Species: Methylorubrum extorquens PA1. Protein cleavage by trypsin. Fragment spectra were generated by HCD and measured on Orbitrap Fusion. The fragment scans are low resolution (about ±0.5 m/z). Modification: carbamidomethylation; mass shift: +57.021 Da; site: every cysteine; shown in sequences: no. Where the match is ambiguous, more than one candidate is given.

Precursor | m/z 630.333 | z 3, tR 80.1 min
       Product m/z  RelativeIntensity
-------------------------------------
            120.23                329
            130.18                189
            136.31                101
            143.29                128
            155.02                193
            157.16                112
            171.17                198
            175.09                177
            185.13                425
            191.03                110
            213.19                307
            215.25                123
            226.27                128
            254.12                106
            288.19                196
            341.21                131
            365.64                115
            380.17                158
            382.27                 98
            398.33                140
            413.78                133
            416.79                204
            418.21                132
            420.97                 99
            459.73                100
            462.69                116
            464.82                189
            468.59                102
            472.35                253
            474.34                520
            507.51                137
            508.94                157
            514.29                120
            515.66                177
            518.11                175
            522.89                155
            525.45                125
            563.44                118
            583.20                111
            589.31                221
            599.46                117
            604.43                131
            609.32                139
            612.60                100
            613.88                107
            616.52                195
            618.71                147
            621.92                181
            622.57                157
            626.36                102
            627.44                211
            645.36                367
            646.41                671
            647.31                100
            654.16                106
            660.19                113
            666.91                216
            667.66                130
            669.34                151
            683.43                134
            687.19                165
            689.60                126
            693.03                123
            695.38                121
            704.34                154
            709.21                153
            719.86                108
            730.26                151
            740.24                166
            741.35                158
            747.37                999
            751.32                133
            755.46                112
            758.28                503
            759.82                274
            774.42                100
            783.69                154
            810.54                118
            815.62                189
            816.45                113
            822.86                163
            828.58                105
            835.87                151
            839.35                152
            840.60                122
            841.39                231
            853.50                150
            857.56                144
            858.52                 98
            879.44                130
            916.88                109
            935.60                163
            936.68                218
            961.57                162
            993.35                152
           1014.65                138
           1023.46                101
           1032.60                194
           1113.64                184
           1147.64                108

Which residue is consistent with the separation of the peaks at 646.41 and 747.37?
Observed difference: 100.96. Matching residue: threonine (T). Residue mass: 101.05.

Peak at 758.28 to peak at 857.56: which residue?
The distance between the peaks is 99.28, which fits the residue mass of valine (V), 99.07.

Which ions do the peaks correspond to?
y1 175.09
y2 288.19
y4 474.34
y5 589.31
y6 646.41
y7 747.37
y9 961.57
y10 1032.60
y16++ 810.54
b2 213.19
b7 645.36
b8 758.28
b9 857.56
b10++ 464.82
b13++ 622.57
y1-H2O 157.16
a2 185.13
y6 iso1 647.31
b9 iso1 858.52

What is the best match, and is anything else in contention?
VLGGSCAIVATLTGDGEIR (firm, 99%)